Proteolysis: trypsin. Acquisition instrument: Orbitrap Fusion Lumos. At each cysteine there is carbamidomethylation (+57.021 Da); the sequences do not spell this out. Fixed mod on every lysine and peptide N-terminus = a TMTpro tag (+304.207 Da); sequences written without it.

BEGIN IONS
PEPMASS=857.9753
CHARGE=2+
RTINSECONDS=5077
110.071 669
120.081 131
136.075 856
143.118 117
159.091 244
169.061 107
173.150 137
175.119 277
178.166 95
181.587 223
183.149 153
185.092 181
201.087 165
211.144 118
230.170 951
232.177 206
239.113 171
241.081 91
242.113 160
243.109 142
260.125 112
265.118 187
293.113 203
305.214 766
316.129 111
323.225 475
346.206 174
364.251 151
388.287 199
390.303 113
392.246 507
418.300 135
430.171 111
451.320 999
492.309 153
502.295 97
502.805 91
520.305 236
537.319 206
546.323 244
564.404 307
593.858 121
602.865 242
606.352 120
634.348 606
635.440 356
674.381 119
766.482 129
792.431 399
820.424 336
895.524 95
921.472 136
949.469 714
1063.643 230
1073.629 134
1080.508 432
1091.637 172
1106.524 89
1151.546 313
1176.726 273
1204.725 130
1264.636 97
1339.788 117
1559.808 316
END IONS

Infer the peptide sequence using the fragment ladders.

The precursor ion (m/z 857.9753, charge 2+) has a neutral mass of 1713.936 Da.

The y series goes from the C-terminus, and its starting value is water plus a proton (19.018):
y1 451.320: +432.302 = K(+304.21)
y2 564.404: +113.084 = L/I
y3 635.440: +71.036 = A
y4 766.482: +131.042 = M
y5 895.524: +129.042 = E
Mass difference, last y ion to MH+: 819.42 = a stretch of undetermined residues

Stepping through the b ions from the N-terminus, beginning from a proton (1.007):
b1 392.246: +391.239 = S with the terminal +304.21
b2 520.305: +128.059 = Q
b3 634.348: +114.043 = N
b4 820.424: +186.076 = W
b5 949.469: +129.045 = E
b6 1080.508: +131.039 = M
b7 1151.546: +71.038 = A
b8 1264.636: +113.090 = L/I
The last b ion falls 432.30 short of MH+ minus water, which corresponds to K(+304.21)

Calculated mass 1713.937 Da; matched peptide SQNWEMAIK. The mass differences alone cannot distinguish L from I.

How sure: very high
What each peak is: 159.091 (imm(W)), 305.214 (whole tag), 364.251 (a1), 392.246 (b1), 430.171 (int(NWE)), 451.320 (y1), 492.309 (a2), 502.295 (b2-18), 520.305 (b2), 564.404 (y2), 606.352 (a3), 634.348 (b3), 635.440 (y3), 766.482 (y4), 792.431 (a4), 820.424 (b4), 895.524 (y5), 921.472 (a5), 949.469 (b5), 1080.508 (b6), 1151.546 (b7), 1264.636 (b8)